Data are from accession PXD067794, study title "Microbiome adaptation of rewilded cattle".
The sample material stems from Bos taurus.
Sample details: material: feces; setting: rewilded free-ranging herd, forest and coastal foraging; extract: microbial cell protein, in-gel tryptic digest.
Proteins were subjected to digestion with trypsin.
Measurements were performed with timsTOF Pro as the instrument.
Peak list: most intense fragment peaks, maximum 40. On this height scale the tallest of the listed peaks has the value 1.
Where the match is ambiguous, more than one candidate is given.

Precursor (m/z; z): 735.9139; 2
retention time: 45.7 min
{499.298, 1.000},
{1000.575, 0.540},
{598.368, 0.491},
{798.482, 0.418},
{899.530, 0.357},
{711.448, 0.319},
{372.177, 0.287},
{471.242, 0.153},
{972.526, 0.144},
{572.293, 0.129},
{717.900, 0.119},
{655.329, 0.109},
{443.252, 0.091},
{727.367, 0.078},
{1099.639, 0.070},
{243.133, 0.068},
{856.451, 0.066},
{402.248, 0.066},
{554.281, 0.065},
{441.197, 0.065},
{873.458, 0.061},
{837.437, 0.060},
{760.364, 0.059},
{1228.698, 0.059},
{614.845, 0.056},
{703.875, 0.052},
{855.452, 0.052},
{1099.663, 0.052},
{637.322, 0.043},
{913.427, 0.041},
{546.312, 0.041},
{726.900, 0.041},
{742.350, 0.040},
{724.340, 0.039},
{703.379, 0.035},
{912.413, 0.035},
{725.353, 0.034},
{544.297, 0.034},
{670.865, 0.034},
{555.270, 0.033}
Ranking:
1) IQ[Deamidated]EVTTSLVPGAVR 0.98
Modified residues: deamidation on Q2
Formula: C64H111N17O22
Precursor mass error: +2.9 ppm
Intensity explained: 86%
Bond coverage: 9 of 13
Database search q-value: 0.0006
Protein match: Resistin (RETN, Q762I5)
Residues: 32-45
Species: Bos taurus
Stretches of unproven order: I1-Q2, G11-R14
Explained peaks:
- y5, 499.30
- y10, 1000.58
- y6, 598.37
- y8, 798.48
- y9, 899.53
- y7, 711.45
- b3, 372.18
- b4, 471.24
- b9, 972.53
- b5, 572.29
- b6-18, 655.33
- a4, 443.25
- y11, 1099.64
- b2, 243.13
- y4, 402.25
- b5-18, 554.28
- b8, 873.46
- b7, 760.36
- y12, 1228.70
- y12^2, 614.85
- b8-18, 855.45
- p-18^2, 726.90
- b7-18, 742.35
- a5, 544.30
- y13-17^2, 670.87
- b5-17, 555.27